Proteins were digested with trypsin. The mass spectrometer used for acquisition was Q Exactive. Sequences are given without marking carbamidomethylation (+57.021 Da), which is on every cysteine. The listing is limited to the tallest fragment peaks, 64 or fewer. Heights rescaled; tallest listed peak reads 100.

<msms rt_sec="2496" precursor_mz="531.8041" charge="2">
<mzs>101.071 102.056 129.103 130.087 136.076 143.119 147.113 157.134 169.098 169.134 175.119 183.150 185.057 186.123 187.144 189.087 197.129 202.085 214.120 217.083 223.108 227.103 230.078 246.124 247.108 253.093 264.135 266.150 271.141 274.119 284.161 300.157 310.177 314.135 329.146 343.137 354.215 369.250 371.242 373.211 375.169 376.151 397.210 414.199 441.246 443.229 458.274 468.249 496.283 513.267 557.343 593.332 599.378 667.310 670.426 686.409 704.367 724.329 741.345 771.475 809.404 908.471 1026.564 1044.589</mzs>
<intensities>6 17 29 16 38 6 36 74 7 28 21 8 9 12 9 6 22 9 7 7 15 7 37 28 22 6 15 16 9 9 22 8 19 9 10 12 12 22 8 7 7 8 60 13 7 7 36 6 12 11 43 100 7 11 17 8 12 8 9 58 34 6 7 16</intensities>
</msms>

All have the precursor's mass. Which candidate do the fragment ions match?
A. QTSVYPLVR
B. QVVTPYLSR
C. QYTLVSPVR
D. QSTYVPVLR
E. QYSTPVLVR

Result: C, QYTLVSPVR.

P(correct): 99%
Fragment assignments: 175.119 [y1], 371.242 [y3], 458.274 [y4], 557.343 [y5], 670.426 [y6], 771.475 [y7], 354.215 [y3-NH3], 441.246 [y4-NH3], 274.119 [b2-H2O], 375.169 [b3-H2O], 376.151 [b3-NH3], 101.071 [a1], 264.135 [a2], 266.150 [int VSP-H2O], 284.161 [int VSP], 136.076 [imm(Y)]
Probable co-eluting peptide: AIDNVGNVSEPVSYK/3 at m/z 531.27, with 147.113 [y1], 300.157 [b3], 310.177 [y2], 397.210 [y3], 414.199 [b4], 513.267 [b5], 593.332 [y5], 809.404 [y7], 908.471 [y8]